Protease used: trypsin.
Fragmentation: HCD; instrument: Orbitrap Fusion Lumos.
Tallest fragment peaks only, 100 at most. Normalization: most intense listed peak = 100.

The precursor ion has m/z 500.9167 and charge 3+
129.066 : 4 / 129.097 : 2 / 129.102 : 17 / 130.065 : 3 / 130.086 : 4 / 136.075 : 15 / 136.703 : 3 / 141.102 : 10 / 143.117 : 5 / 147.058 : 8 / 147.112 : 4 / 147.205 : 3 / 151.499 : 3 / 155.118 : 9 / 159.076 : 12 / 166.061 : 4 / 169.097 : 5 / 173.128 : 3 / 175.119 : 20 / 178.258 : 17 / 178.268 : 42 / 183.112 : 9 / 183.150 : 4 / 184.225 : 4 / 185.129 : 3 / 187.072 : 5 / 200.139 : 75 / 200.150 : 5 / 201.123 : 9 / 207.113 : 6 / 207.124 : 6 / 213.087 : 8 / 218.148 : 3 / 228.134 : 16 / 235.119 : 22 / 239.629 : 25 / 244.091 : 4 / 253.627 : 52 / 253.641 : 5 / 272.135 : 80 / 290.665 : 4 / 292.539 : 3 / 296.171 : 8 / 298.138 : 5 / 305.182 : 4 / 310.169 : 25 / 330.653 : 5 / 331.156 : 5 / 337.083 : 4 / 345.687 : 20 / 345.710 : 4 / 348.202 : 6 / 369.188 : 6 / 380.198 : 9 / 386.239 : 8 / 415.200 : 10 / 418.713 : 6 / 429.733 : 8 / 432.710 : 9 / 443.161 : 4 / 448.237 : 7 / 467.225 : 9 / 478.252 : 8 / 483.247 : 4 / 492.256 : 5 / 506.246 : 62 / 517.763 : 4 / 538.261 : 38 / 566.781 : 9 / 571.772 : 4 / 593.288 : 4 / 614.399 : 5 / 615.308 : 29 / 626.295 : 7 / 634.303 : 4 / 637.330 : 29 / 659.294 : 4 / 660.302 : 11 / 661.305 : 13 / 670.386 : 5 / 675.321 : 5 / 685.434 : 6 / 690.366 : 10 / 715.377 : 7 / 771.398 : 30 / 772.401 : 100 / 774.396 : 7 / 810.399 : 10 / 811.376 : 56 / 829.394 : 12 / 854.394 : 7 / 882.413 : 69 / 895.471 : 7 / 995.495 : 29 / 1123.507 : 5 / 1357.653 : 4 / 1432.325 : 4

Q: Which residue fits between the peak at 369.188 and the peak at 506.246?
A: Measured gap 137.058 versus residue mass 137.059: a match to histidine (H).

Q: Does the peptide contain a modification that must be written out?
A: Yes. Reportable: propionamide on C7.

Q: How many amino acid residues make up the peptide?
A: Its length is 12 residues.

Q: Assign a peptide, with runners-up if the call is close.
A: RDPHLAC(pam)VAYER
P(correct): 90%

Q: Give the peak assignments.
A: 136.08 imm. Y, 175.12 y1, 185.13 internal LA, 207.12 internal PH-CO, 213.09 internal DP, 235.12 internal PH, 253.63 b4(2+), 272.14 b2, 310.17 b5(2+), 345.69 b6(2+), 348.20 internal PHL, 369.19 b3, 432.71 b7(2+), 467.23 y3, 478.25 a4, 506.25 b4, 517.76 b9(2+), 538.26 y4, 566.78 y9(2+), 593.29 internal PHLAC(pam), 615.31 y10(2+), 637.33 y5, 690.37 b6, 811.38 y6, 882.41 y7, 995.50 y8

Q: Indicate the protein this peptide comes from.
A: Clathrin heavy chain (CLTC, A0A096P4W8, Papio anubis), residues 916 to 927 (not unique: other genes encoding it, 1).

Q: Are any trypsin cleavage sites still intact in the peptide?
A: 1; cleavage was missed after R1.

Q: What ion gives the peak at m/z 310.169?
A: The peak at m/z 310.169 is assigned to b5(2+), which represents the first 5 residues (RDPHL), charge 2+.

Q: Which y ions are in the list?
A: y1, y3, y4, y5, y6, y7, y8, y9 and y10.